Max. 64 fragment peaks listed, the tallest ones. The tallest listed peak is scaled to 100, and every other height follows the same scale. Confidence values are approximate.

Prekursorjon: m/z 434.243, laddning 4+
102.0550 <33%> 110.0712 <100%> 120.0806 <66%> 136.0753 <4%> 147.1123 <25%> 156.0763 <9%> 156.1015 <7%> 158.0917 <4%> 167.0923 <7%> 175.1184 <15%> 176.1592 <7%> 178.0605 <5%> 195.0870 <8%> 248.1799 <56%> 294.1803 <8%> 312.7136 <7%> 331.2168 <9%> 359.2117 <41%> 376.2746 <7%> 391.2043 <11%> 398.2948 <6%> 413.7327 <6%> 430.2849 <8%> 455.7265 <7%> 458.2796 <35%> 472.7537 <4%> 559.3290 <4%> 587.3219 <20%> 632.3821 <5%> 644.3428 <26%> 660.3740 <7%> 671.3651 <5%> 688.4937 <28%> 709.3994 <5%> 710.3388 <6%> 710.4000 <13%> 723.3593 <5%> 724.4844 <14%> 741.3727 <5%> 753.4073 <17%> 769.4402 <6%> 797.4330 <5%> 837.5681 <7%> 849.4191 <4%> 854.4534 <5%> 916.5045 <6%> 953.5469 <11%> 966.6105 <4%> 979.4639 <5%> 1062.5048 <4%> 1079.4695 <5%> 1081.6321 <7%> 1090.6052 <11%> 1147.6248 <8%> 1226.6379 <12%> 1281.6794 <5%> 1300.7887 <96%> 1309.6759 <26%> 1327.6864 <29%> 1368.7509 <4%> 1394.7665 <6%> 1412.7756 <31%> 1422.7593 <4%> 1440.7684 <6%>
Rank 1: [TMT6plex]-EVEGHESTLFK[TMT6plex] - very strong
Elemental formula: C72[13C]8H126N16[15N]2O24 | Calculated monoisotopic mass: 1732.9401 Da | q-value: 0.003 | Source protein: Gelsolin-like domain-containing protein (NEMVEDRAFT_v1g98719, A7RZ87) | Protein positions: 133-143 | Organism: Nematostella vectensis | Neutral mass: 1732.943 Da | Residues the ladder does not order: S7-F10
Peak assignments: 376.2746: y1, 953.5469: y6, 1090.6052: y7, 1147.6248: y8, 359.2117: b1, 458.2796: b2, 587.3219: b3, 644.3428: b4, 391.2043: b5^2+, 455.7265: b6^2+, 979.4639: b7-H2O, 331.2168: a1, 430.2849: a2, 559.3290: a3, 102.0550: Imm-E, 110.0712: Imm-H, 120.0806: Imm-F

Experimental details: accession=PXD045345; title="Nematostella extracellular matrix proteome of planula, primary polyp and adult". Material from Nematostella vectensis was analysed. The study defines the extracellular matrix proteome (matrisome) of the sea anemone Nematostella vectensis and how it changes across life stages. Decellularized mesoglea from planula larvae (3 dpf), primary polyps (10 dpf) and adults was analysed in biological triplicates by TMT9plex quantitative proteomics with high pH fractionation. The sample: material: decellularized mesoglea (extracellular matrix). The sample was digested using trypsin. Instrument | Q Exactive.